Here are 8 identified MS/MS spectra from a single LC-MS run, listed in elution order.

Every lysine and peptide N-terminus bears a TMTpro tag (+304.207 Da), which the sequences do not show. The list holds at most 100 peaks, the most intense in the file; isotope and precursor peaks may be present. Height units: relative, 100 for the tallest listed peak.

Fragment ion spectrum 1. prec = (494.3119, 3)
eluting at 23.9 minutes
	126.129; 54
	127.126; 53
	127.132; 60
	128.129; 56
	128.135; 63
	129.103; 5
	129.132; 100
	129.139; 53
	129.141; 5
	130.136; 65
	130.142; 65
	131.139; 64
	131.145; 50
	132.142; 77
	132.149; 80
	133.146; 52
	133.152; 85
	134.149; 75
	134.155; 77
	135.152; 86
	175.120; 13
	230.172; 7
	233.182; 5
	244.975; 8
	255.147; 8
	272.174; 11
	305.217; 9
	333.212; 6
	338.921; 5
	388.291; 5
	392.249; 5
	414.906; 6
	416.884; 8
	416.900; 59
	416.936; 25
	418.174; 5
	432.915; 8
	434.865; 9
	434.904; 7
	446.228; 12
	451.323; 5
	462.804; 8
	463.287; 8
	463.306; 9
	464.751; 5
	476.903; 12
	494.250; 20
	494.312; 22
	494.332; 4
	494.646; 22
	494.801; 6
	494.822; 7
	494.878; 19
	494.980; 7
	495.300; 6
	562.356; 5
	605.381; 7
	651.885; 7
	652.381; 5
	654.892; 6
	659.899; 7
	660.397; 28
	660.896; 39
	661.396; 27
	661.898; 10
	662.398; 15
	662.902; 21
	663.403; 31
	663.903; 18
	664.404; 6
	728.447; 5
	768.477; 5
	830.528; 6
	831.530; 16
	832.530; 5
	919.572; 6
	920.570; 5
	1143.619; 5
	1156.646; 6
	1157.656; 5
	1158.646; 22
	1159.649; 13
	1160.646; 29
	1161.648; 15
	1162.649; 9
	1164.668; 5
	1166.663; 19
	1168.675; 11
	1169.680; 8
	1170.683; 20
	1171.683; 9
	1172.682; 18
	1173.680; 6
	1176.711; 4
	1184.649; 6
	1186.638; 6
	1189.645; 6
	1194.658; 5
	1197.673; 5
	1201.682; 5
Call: SAVSQKPR
Conf.: 90%
Modified residues: only the fixed ones
Backbone bonds with an ion: 5 of 7
Ions assigned: 175.12 y1; 272.17 y2; 919.57 y5; 392.25 b1; 463.29 b2; 562.36 b3; 605.38 b6++; 255.15 y2-NH3; 494.31 precursor+++; 305.22 whole tag; 126.13 tag reporter; 127.13 tag reporter; 127.13 tag reporter; 128.13 tag reporter; 128.14 tag reporter; 129.13 tag reporter; 129.14 tag reporter; 129.14 tag reporter; 130.14 tag reporter; 130.14 tag reporter; 131.14 tag reporter; 131.15 tag reporter; 132.14 tag reporter; 132.15 tag reporter; 133.15 tag reporter; 133.15 tag reporter; 134.15 tag reporter; 134.16 tag reporter; 135.15 tag reporter; 494.65 precursor+++ isotope; 920.57 y5 isotope

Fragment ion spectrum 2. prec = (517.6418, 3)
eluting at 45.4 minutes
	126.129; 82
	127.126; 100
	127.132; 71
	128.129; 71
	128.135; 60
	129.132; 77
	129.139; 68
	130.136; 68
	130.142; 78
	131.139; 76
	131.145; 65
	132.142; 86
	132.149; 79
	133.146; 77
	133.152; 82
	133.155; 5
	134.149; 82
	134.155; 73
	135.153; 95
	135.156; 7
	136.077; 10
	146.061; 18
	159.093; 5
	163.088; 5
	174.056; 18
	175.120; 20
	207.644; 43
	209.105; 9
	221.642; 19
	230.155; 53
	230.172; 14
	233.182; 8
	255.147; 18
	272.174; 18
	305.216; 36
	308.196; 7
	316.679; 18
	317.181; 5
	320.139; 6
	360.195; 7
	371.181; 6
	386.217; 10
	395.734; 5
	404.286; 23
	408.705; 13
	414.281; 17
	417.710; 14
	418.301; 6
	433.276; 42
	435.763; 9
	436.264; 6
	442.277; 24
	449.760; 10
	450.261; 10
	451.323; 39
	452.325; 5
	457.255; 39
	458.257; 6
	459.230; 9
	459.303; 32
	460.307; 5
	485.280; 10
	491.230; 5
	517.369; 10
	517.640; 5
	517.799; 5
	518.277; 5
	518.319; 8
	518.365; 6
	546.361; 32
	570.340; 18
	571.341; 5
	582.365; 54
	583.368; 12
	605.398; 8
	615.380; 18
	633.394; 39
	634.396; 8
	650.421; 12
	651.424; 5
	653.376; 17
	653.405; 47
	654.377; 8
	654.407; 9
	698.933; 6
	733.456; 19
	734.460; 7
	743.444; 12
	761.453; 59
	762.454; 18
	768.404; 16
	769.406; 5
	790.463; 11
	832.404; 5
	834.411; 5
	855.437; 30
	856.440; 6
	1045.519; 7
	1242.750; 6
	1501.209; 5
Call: QLSQHAMK
Conf.: 99%
Modified residues: only the fixed ones
Backbone bonds with an ion: 7 of 7
Ions assigned: 451.32 y1; 582.37 y2; 653.41 y3; 790.46 y4; 395.73 y4++; 433.28 b1; 546.36 b2; 633.39 b3; 761.45 b4; 449.76 b5++; 485.28 b6++; 615.38 b3-H2O; 743.44 b4-H2O; 605.40 a3; 733.46 a4; 517.64 precursor+++; 305.22 whole tag; 126.13 tag reporter; 127.13 tag reporter; 127.13 tag reporter; 128.13 tag reporter; 128.14 tag reporter; 129.13 tag reporter; 129.14 tag reporter; 130.14 tag reporter; 130.14 tag reporter; 131.14 tag reporter; 131.15 tag reporter; 132.14 tag reporter; 132.15 tag reporter; 133.15 tag reporter; 133.15 tag reporter; 133.16 tag reporter; 134.15 tag reporter; 134.16 tag reporter; 135.15 tag reporter; 135.16 tag reporter; 450.26 b5++ isotope; 452.33 y1 isotope; 583.37 y2 isotope; 634.40 b3 isotope; 654.41 y3 isotope; 734.46 a4 isotope; 762.45 b4 isotope

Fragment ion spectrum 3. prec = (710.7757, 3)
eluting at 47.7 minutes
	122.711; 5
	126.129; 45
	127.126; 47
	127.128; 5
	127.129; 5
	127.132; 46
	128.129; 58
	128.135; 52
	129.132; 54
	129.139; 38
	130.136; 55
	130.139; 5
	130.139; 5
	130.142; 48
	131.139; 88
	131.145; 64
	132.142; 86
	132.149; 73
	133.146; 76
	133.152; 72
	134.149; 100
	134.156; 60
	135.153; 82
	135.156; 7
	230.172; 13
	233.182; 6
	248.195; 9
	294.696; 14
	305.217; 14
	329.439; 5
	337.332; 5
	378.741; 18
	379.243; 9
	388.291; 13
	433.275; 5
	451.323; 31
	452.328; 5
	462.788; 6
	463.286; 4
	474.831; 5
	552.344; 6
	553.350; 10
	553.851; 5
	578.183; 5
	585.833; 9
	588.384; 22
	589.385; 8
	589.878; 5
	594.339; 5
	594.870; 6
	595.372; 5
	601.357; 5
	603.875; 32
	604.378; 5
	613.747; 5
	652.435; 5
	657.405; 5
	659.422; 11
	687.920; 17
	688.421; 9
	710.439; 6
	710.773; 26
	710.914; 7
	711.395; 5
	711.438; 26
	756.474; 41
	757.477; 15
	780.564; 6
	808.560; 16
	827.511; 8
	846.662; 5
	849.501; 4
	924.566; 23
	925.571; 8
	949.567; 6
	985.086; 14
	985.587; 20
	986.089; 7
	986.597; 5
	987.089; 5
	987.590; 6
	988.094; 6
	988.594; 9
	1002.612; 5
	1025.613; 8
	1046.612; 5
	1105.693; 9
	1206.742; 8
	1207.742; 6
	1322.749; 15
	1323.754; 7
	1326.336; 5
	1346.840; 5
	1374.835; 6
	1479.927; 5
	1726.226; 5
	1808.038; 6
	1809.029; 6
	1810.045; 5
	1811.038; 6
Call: AKPAETPAPAHK
Conf.: 99%
Modified residues: only the fixed ones
Backbone bonds with an ion: 8 of 11
Ions assigned: 451.32 y1; 588.38 y2; 294.70 y2++; 659.42 y3; 756.47 y4; 378.74 y4++; 827.51 y5; 924.57 y6; 462.79 y6++; 1025.61 y7; 1322.75 y10; 808.56 b2; 1105.69 b5; 553.35 b5++; 1206.74 b6; 603.88 b6++; 1374.84 b8; 687.92 b8++; 594.87 b6-H2O++; 780.56 a2; 1346.84 a8; 710.77 precursor+++; 305.22 whole tag; 126.13 tag reporter; 127.13 tag reporter; 127.13 tag reporter; 127.13 tag reporter; 127.13 tag reporter; 128.13 tag reporter; 128.14 tag reporter; 129.13 tag reporter; 129.14 tag reporter; 130.14 tag reporter; 130.14 tag reporter; 130.14 tag reporter; 130.14 tag reporter; 131.14 tag reporter; 131.15 tag reporter; 132.14 tag reporter; 132.15 tag reporter; 133.15 tag reporter; 133.15 tag reporter; 134.15 tag reporter; 134.16 tag reporter; 135.15 tag reporter; 135.16 tag reporter; 379.24 y4++ isotope; 452.33 y1 isotope; 463.29 y6++ isotope; 553.85 b5++ isotope; 589.39 y2 isotope; 595.37 b6-H2O++ isotope; 604.38 b6++ isotope; 688.42 b8++ isotope; 757.48 y4 isotope; 925.57 y6 isotope; 1207.74 b6 isotope; 1323.75 y10 isotope

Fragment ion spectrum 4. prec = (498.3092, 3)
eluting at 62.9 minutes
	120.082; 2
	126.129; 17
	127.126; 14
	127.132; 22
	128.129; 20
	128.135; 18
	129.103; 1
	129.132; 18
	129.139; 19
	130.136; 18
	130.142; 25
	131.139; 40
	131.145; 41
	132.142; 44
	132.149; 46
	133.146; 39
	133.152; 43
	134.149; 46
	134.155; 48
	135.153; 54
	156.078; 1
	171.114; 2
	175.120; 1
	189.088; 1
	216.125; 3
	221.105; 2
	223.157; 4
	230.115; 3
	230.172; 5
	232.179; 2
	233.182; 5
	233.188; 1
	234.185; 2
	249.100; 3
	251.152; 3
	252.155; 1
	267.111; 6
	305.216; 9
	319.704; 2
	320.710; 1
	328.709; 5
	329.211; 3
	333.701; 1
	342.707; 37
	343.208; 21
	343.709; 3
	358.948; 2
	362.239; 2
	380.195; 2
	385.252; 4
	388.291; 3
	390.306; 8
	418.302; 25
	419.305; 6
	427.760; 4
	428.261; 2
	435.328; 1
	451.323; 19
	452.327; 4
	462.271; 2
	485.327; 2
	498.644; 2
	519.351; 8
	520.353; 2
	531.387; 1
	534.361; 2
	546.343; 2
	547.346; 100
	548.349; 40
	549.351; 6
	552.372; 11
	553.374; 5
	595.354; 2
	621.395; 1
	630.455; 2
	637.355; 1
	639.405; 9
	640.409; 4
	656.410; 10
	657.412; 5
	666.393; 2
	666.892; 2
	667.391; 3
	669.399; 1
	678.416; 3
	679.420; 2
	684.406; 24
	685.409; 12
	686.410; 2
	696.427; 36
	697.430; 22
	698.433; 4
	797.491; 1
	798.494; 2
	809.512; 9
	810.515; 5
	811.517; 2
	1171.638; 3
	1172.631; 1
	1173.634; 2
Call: IEHLGSTK
Conf.: 99%
Modified residues: only the fixed ones
Backbone bonds with an ion: 7 of 7
Ions assigned: 451.32 y1; 552.37 y2; 639.41 y3; 696.43 y4; 809.51 y5; 418.30 b1; 547.35 b2; 684.41 b3; 342.71 b3++; 797.49 b4; 427.76 b5++; 534.36 y2-H2O; 621.40 y3-H2O; 678.42 y4-H2O; 666.39 b3-H2O; 333.70 b3-H2O++; 462.27 b6-H2O++; 390.31 a1; 519.35 a2; 656.41 a3; 171.11 int LG; 189.09 int ST; 223.16 int HL-CO; 249.10 int EH-H2O; 251.15 int HL; 267.11 int EH; 380.20 int EHL; 305.22 whole tag; 126.13 tag reporter; 127.13 tag reporter; 127.13 tag reporter; 128.13 tag reporter; 128.14 tag reporter; 129.13 tag reporter; 129.14 tag reporter; 130.14 tag reporter; 130.14 tag reporter; 131.14 tag reporter; 131.15 tag reporter; 132.14 tag reporter; 132.15 tag reporter; 133.15 tag reporter; 133.15 tag reporter; 134.15 tag reporter; 134.16 tag reporter; 135.15 tag reporter; 343.21 b3++ isotope; 343.71 b3++ 2nd isotope; 419.31 b1 isotope; 428.26 b5++ isotope; 452.33 y1 isotope; 520.35 a2 isotope; 548.35 b2 isotope; 549.35 b2 2nd isotope; 553.37 y2 isotope; 640.41 y3 isotope; 657.41 a3 isotope; 679.42 y4-H2O isotope; 685.41 b3 isotope; 686.41 b3 2nd isotope; 697.43 y4 isotope; 698.43 y4 2nd isotope; 810.52 y5 isotope; 811.52 y5 2nd isotope

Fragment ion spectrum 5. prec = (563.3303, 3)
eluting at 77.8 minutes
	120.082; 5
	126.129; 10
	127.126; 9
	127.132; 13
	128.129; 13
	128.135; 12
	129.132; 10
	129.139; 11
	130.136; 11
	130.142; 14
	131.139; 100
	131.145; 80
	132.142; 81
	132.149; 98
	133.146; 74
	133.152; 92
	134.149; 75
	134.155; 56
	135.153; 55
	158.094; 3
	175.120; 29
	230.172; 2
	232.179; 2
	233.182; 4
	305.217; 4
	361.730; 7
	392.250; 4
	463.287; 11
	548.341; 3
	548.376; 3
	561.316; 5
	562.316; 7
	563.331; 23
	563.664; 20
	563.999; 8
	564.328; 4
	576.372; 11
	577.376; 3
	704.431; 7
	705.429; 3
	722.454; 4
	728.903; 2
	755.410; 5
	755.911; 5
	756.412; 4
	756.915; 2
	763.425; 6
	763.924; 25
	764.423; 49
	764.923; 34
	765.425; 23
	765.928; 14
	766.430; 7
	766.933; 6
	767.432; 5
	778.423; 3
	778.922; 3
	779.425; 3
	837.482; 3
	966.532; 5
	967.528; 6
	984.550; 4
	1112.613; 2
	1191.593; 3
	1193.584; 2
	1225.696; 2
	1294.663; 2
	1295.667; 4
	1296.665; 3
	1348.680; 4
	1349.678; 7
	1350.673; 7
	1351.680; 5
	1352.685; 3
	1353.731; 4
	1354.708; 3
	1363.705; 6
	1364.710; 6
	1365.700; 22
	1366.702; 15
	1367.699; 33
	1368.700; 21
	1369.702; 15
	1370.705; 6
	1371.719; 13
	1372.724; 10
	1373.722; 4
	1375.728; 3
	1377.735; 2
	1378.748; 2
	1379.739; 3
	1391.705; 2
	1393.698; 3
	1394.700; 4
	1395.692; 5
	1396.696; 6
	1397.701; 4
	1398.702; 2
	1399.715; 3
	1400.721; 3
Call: SALQFDKDR
Conf.: 99%
Modified residues: only the fixed ones
Backbone bonds with an ion: 7 of 8
Ions assigned: 175.12 y1; 722.45 y3; 361.73 y3++; 837.48 y4; 984.55 y5; 1112.61 y6; 1225.70 y7; 392.25 b1; 463.29 b2; 576.37 b3; 704.43 b4; 966.53 b6; 158.09 y1-NH3; 967.53 y5-NH3; 548.38 a3; 563.33 precursor+++; 120.08 immonium F; 305.22 whole tag; 126.13 tag reporter; 127.13 tag reporter; 127.13 tag reporter; 128.13 tag reporter; 128.14 tag reporter; 129.13 tag reporter; 129.14 tag reporter; 130.14 tag reporter; 130.14 tag reporter; 131.14 tag reporter; 131.15 tag reporter; 132.14 tag reporter; 132.15 tag reporter; 133.15 tag reporter; 133.15 tag reporter; 134.15 tag reporter; 134.16 tag reporter; 135.15 tag reporter; 563.66 precursor+++ isotope; 564.00 precursor+++ 2nd isotope; 564.33 precursor+++ 3rd isotope; 577.38 b3 isotope; 705.43 b4 isotope

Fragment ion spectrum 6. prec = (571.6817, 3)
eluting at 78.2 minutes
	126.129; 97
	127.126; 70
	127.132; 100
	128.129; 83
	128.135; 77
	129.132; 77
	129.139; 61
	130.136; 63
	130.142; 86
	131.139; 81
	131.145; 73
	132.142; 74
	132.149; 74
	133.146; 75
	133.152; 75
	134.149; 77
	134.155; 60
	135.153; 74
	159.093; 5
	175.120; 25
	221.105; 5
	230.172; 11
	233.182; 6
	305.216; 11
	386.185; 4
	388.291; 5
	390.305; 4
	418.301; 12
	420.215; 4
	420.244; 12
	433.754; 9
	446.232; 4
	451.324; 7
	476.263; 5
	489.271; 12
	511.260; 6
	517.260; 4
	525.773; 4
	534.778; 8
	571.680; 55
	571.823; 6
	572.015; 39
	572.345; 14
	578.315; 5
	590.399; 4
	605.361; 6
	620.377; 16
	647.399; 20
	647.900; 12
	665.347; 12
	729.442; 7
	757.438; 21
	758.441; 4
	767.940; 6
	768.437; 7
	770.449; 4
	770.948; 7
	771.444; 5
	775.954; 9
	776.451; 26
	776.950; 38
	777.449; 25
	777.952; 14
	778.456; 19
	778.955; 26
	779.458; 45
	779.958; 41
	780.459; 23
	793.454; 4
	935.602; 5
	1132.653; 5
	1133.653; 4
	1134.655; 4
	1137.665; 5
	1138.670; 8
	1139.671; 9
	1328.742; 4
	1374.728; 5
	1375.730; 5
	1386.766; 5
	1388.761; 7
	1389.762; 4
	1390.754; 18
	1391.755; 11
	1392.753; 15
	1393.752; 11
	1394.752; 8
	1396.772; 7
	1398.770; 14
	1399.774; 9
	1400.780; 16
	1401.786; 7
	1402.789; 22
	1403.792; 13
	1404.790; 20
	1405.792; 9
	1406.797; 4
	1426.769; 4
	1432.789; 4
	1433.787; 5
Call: DASSLTNLKR
Conf.: 99%
Modified residues: only the fixed ones
Backbone bonds with an ion: 5 of 9
Ions assigned: 175.12 y1; 935.60 y5; 647.40 y9++; 420.24 b1; 578.32 b3; 665.35 b4; 590.40 y2-NH3; 571.68 precursor+++; 305.22 whole tag; 126.13 tag reporter; 127.13 tag reporter; 127.13 tag reporter; 128.13 tag reporter; 128.14 tag reporter; 129.13 tag reporter; 129.14 tag reporter; 130.14 tag reporter; 130.14 tag reporter; 131.14 tag reporter; 131.15 tag reporter; 132.14 tag reporter; 132.15 tag reporter; 133.15 tag reporter; 133.15 tag reporter; 134.15 tag reporter; 134.16 tag reporter; 135.15 tag reporter; 572.02 precursor+++ isotope; 572.35 precursor+++ 2nd isotope; 647.90 y9++ isotope

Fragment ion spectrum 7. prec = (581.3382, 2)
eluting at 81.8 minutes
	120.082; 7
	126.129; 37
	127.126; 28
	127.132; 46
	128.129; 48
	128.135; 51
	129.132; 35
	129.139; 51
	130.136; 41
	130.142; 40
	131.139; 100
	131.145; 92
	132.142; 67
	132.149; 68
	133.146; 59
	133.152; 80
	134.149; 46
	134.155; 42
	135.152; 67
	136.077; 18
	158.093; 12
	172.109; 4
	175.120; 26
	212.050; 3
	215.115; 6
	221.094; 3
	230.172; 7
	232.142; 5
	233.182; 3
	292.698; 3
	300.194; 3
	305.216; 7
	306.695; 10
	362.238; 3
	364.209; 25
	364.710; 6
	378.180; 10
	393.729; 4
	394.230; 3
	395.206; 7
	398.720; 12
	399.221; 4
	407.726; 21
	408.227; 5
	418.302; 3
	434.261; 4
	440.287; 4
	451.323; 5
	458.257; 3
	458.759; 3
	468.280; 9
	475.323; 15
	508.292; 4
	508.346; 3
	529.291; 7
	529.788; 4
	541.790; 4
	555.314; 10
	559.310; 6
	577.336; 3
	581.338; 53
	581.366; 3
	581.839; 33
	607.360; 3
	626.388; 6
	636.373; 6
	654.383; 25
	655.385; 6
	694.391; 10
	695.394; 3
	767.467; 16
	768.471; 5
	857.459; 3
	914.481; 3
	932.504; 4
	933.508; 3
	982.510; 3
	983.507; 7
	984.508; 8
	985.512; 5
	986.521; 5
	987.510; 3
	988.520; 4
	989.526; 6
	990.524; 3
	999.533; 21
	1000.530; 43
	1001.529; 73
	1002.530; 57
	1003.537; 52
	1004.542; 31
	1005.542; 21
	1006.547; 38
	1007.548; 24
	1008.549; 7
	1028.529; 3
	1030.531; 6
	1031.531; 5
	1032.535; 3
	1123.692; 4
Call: YSVIYGR
Conf.: 99%
Modified residues: only the fixed ones
Backbone bonds with an ion: 6 of 6
Ions assigned: 175.12 y1; 232.14 y2; 395.21 y3; 508.29 y4; 607.36 y5; 694.39 y6; 468.28 b1; 555.31 b2; 654.38 b3; 767.47 b4; 158.09 y1-NH3; 215.12 y2-NH3; 378.18 y3-NH3; 636.37 b3-H2O; 440.29 a1; 626.39 a3; 581.34 precursor++; 300.19 int SVI; 136.08 immonium Y; 305.22 whole tag; 126.13 tag reporter; 127.13 tag reporter; 127.13 tag reporter; 128.13 tag reporter; 128.14 tag reporter; 129.13 tag reporter; 129.14 tag reporter; 130.14 tag reporter; 130.14 tag reporter; 131.14 tag reporter; 131.15 tag reporter; 132.14 tag reporter; 132.15 tag reporter; 133.15 tag reporter; 133.15 tag reporter; 134.15 tag reporter; 134.16 tag reporter; 135.15 tag reporter; 581.84 precursor++ isotope; 655.39 b3 isotope; 695.39 y6 isotope; 768.47 b4 isotope

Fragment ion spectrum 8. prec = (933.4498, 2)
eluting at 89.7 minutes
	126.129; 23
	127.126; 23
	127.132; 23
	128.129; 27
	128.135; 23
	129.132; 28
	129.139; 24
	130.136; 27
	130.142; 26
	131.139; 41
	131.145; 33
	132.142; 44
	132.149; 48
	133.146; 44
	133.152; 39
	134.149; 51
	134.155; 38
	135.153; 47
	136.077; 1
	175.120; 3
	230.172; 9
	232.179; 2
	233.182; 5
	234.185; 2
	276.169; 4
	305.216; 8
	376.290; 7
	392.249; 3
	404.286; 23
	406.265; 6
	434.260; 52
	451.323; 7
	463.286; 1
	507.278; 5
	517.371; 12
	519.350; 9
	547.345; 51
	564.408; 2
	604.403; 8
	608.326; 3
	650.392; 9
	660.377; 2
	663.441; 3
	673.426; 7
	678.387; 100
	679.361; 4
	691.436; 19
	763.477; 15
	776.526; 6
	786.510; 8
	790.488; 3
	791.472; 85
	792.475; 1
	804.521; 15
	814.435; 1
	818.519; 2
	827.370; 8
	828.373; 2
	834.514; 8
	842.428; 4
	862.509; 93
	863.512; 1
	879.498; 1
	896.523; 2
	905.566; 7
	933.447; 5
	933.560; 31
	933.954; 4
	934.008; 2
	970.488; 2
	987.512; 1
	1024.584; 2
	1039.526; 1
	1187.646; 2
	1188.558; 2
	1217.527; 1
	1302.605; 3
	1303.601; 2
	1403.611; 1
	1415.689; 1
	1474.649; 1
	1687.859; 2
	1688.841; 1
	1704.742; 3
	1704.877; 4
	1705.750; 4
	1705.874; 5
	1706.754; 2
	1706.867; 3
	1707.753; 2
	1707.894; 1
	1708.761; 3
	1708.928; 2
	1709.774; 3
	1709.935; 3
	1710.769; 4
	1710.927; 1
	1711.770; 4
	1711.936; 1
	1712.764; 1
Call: SAWFQDYSSGGGGSR
Conf.: 90%
Modified residues: only the fixed ones
Backbone bonds with an ion: 5 of 14
Ions assigned: 175.12 y1; 827.37 y9; 1217.53 y12; 1403.61 y13; 1474.65 y14; 392.25 b1; 463.29 b2; 1039.53 b6; 933.45 precursor++; 136.08 immonium Y; 305.22 whole tag; 126.13 tag reporter; 127.13 tag reporter; 127.13 tag reporter; 128.13 tag reporter; 128.14 tag reporter; 129.13 tag reporter; 129.14 tag reporter; 130.14 tag reporter; 130.14 tag reporter; 131.14 tag reporter; 131.15 tag reporter; 132.14 tag reporter; 132.15 tag reporter; 133.15 tag reporter; 133.15 tag reporter; 134.15 tag reporter; 134.16 tag reporter; 135.15 tag reporter; 828.37 y9 isotope; 933.95 precursor++ isotope

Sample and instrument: The sample derives from Mus musculus. Experimental condition: run type: fraction series; material: hippocampus; fraction: 6. Enzymatic digestion was performed using trypsin. Mass spectrometer: Orbitrap Exploris 480. Fragmentation method: HCD.